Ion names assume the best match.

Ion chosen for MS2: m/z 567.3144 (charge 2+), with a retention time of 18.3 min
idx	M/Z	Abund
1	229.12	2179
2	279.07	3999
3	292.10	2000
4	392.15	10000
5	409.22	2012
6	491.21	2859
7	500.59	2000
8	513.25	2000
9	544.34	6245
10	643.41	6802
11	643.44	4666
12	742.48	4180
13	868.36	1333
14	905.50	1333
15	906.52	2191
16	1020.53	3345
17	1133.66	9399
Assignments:
279.07 → y_2 +M[Oxidation]L
392.15 → y_3 +L
491.21 → y_4 +V
1020.53 → y_10
643.41 → b_7
742.48 → b_8 +V
Potential peptides: {"LSGSVQAVLM[Oxidation]L": "90%"}
Modifications: oxidation on M10 | Molecular formula: C49H88N12O16S | Calculated monoisotopic mass: 1132.6162 Da | Precursor mass error: -1.7 ppm | Bonds covered: 4 of 10 | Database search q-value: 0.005 | Measured neutral mass: 1132.614 Da | Termini: one end was not made by the enzyme | Stretches of unproven order: S2-A7, M10-L11

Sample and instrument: Experimental condition: organism: Mycobacterium bovis BCG; medium: Sauton medium; extract: SDS-PAGE gel band, in-gel trypsin digest. The peptides come from proteins digested with trypsin. Instrument: TripleTOF 5600. Fragment m/z values are accurate only to about 0.5.